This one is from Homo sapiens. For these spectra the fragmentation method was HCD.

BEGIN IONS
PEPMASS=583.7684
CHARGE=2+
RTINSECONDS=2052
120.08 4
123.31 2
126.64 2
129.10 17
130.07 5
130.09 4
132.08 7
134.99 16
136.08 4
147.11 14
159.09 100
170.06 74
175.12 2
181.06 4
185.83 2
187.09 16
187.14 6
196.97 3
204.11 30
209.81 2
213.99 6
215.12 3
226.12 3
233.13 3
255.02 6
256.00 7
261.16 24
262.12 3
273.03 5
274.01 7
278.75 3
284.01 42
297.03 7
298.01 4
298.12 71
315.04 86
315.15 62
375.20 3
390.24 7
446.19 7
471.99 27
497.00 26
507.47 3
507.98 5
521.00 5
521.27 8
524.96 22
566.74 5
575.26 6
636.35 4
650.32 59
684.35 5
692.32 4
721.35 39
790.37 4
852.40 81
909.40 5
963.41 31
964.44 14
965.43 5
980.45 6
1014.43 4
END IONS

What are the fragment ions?
m/z 159.09: immonium W
m/z 852.40: y7
m/z 298.12: b2-NH3
m/z 315.15: b2
m/z 650.32: y5
m/z 721.35: y6
m/z 261.16: y2
m/z 129.10: y1-H2O
m/z 147.11: y1
m/z 446.19: b3
m/z 980.45: y8
m/z 575.26: parent-NH3^2+
m/z 136.08: immonium Y
m/z 130.09: y1-NH3

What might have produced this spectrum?
1) WQMAPYENK: secure

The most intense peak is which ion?
At m/z 159.09: immonium W, corresponding to the immonium ion of tryptophan.

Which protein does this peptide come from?
Disintegrin and metalloproteinase domain-containing protein 30 (ADAM30, Q9UKF2), residues 181 to 189.

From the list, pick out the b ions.
b2 and b3.

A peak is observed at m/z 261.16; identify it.
m/z 261.16 is due to y2, that is, the last 2 residues (NK), charge 1+.